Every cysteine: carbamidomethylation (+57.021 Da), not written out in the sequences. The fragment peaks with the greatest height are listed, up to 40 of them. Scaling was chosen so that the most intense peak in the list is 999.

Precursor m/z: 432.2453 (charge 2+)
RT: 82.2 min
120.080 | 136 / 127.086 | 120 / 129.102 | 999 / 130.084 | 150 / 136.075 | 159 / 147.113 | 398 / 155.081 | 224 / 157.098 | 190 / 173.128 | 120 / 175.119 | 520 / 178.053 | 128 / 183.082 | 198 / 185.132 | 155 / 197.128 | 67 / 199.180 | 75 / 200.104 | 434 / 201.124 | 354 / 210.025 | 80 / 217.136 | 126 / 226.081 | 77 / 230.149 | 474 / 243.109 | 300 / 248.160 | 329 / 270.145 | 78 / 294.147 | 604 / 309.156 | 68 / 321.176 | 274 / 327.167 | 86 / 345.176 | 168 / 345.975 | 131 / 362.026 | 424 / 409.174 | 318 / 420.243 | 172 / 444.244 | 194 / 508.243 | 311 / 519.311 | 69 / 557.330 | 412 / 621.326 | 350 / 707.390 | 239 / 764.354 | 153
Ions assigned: 129.102 a1; 130.084 y1-NH3; 147.113 y1; 157.098 b1; 321.176 y3; 327.167 b3-H2O; 345.176 b3; 420.243 y4; 444.244 b4; 519.311 y5; 707.390 y7
Sequences that fit:
1) (carb)-ISTVVSSK	90%
Chemical formula: C36H66N10O14 | Calculated monoisotopic mass: 862.4760 Da | Precursor error: +0.1 ppm | Share of listed intensity explained: 30% | Cleavages seen: 5 of 7 | From protein: Signal recognition particle 14 kDa protein (SRP14, P37108) | Location: 67-74 | Precursor neutral mass: 862.476 Da | Order taken from the database: S2-T3

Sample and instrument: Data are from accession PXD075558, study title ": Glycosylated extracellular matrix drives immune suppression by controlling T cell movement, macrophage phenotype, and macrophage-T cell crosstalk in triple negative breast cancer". The sample was obtained from Homo sapiens. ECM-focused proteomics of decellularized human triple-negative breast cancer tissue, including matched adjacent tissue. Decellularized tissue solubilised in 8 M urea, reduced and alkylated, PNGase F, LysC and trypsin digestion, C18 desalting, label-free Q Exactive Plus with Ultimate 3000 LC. The proteins had been digested by trypsin.